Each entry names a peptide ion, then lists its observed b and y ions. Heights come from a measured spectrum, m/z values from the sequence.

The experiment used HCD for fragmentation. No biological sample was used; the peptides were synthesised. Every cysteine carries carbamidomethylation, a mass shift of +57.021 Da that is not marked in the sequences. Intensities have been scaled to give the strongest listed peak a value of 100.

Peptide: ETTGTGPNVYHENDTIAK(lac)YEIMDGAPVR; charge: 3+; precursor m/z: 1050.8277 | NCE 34
175.119	43	y1
231.098	19	b2
371.240	25	y3
499.299	100	y5
614.326	35	y6
745.366	47	y7
858.450	47	y8
987.493	62	y9
1150.556	79	y10
1350.672	16	y11
1421.709	21	y12

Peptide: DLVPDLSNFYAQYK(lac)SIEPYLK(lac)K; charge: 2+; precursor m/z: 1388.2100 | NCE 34
229.118	39	b2
347.229	49	y2
460.313	22	y3
720.429	100	y5
849.472	20	y6
1049.588	18	y8
1249.704	19	y9
1611.863	29	y12

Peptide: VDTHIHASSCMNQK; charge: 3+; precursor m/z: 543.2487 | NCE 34
147.113	49	y1
215.103	46	b2
352.180	36	b6++
520.255	41	y4
588.268	26	y10++
656.798	25	y11++
703.352	31	b6
764.835	42	y13++
767.317	56	y6
854.349	75	y7
925.387	78	y8
1062.446	100	y9
1175.530	46	y10

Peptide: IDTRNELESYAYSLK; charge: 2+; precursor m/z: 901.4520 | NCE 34
147.113	84	y1
229.118	18	b2
260.197	30	y2
347.229	47	y3
510.292	20	y4
729.353	20	b6
787.396	100	y13++
1058.511	24	b9
1221.575	15	b10
1292.612	52	b11
1542.707	32	b13

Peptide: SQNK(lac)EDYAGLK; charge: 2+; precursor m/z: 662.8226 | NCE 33
147.113	44	y1
216.098	88	b2
260.197	12	y2
317.218	41	y3
330.141	13	b3
388.255	36	y4
498.256	6	y8++
530.257	11	b4
551.319	37	y5
555.277	4	y9++
666.346	56	y6
795.388	88	y7
995.504	45	y8
1109.547	100	y9

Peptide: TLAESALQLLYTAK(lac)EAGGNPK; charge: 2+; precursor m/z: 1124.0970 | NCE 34
147.113	9	y1
215.139	41	b2
244.166	50	y2
286.176	22	b3
358.208	15	y3
415.219	17	b4
415.230	17	y4
472.251	54	y5
502.251	13	b5
543.289	51	y6
573.288	31	b6
672.331	40	y7
686.372	13	b7
814.430	13	b8
872.447	37	y8
927.515	18	b9
943.484	36	y9
945.496	3	b18++
1040.599	3	b10
1044.532	65	y10
1207.595	100	y11
1320.679	68	y12
1433.763	50	y13
1561.822	29	y14
1674.906	14	y15
1832.964	4	b17
1832.975	4	y17